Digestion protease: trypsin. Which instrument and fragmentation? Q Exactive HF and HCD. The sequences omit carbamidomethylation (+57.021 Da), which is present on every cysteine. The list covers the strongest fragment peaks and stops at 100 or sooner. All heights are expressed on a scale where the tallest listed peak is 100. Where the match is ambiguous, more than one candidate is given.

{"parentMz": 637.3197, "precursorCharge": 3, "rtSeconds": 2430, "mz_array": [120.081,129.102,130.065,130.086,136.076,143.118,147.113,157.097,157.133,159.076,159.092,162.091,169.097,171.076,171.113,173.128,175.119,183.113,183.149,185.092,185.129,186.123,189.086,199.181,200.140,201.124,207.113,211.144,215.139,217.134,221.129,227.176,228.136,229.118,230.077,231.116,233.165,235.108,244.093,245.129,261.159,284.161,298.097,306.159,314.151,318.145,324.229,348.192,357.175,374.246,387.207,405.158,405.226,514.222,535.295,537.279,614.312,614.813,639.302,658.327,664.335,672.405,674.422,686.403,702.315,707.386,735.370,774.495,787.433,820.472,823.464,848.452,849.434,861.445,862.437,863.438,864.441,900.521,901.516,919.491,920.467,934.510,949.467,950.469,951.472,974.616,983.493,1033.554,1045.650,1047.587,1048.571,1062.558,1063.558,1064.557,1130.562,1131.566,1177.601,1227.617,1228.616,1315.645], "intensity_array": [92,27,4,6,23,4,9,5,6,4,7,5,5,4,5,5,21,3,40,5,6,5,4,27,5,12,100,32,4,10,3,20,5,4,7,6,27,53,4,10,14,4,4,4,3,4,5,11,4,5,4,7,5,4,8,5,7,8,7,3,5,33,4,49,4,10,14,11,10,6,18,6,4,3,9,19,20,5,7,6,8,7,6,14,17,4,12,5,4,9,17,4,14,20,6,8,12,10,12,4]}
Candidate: SFLFTSPFCHPAIVMR - 99%
Mods: only the fixed ones | Calculated mass: 1908.9379 Da | Matched intensity: 36% | Backbone bonds with an ion: 10 of 15 | Observed mass: 1908.937 Da | Residues whose order the peaks leave open: S1-F2, F4-S6, P11-I13
Peak assignments: immonium F (120.081); y1 (175.119); a2 (207.113); b2 (235.108); y2 (306.159); b3 (348.192); int. PFC (405.158); y3 (405.226); y10++ (614.312); y10++ isotope (614.813); y6 (686.403); y7 (823.464); y8 (983.493); y9 (1130.562); y9 isotope (1131.566); y10 (1227.617); y10 isotope (1228.616)
Probable second peptide in the scan: ILFIDPSLTVR, charge 2, m/z 637.38; its peaks: b2 (227.176); b3 (374.246); y6 (672.405); y7 (787.433); y8 (900.521); y9 (1047.587)